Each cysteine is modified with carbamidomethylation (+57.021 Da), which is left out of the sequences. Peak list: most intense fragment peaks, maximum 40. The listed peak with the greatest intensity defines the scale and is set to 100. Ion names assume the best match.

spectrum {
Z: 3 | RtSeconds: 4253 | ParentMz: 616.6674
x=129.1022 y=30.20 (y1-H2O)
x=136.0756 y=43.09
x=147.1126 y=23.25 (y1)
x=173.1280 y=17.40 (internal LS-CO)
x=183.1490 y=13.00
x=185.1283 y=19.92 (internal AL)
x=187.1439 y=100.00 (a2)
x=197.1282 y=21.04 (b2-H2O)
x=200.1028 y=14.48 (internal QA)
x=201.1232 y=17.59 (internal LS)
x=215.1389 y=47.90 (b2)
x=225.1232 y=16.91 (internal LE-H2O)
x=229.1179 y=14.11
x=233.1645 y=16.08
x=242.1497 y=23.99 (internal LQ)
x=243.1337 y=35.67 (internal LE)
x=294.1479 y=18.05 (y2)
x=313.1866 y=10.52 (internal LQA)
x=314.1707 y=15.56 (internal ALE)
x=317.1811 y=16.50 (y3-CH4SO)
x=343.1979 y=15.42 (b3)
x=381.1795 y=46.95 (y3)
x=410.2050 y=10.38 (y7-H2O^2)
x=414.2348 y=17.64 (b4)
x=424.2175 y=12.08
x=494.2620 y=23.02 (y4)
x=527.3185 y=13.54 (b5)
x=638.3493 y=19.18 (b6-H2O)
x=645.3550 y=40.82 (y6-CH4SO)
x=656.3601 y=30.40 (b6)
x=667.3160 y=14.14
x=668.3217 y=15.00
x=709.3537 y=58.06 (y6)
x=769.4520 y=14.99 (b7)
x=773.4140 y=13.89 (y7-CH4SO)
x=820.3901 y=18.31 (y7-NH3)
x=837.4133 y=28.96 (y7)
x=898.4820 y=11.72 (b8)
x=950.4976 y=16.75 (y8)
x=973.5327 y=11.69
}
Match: TLQALEIELQSQLSM(ox)K
ID confidence: 0.99
Mass error: +5.1 ppm
Intensity explained: 85%
Cleavages seen: 13 of 15
Organism: Capra hircus
Neutral mass: 1846.980 Da

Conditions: Taxonomy: Capra hircus. Sample details: material: rumen fluid. enzyme=trypsin. These spectra were measured on Q Exactive HF.